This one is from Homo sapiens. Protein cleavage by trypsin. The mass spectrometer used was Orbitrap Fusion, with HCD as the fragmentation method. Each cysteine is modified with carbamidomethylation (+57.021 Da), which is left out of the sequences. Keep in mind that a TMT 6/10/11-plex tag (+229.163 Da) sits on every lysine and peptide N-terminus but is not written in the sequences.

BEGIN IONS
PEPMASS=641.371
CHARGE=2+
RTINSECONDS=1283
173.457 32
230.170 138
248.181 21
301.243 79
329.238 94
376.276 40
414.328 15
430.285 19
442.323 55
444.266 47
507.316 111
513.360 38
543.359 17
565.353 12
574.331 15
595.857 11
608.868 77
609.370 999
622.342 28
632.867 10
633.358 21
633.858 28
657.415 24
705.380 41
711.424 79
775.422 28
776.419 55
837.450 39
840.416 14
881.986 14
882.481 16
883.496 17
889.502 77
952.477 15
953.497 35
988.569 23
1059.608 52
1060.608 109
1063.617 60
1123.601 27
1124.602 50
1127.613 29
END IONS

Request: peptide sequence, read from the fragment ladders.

The precursor's neutral mass is 1280.727 Da, given m/z 641.371 and charge 2+.

y ions, from the C-terminus, starting at water plus a proton (19.018):
y1 376.276: +357.258 = K(+229.16)
y2 507.316: +131.040 = M
y3 622.342: +115.026 = D
y5 840.416: +218.074 = maybe A + M(+15.99), or M + S; order not shown
y6 953.497: +113.081 = L/I
Going from the last y ion to the whole peptide (MH+): 328.24 = V with the terminal +229.16

For the b series, read from the N-terminus and start from a proton (1.007):
b1 329.238: +328.231 = V with the terminal +229.16
b2 442.323: +113.085 = L/I
b3 513.360: +71.037 = A
b5 775.422: +262.062 = maybe D + M(+15.99), or M + M; order not shown
Final b -> MH+ less water: 488.30 = maybe K(+229.16) + M; order not shown

b 513.360 plus y 622.342 differs from the neutral mass plus two protons by 147.04 = M(+15.99)

The peptide matched here is VLAM(+15.99)DMK; its mass is calculated as 1280.724 Da. The steps do not tell L from I, so the letters chosen there are not shown by the ladders.

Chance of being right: 0.99
What each peak is:
230.170 → cleaved tag
301.243 → a1
329.238 → b1
376.276 → y1
414.328 → a2
442.323 → b2
507.316 → y2
513.360 → b3
609.370 → p-CH4SO^2
622.342 → y3
705.380 → y4-CH4SO
711.424 → b5-CH4SO
775.422 → b5
776.419 → y5-CH4SO
840.416 → y5
889.502 → y6-CH4SO
953.497 → y6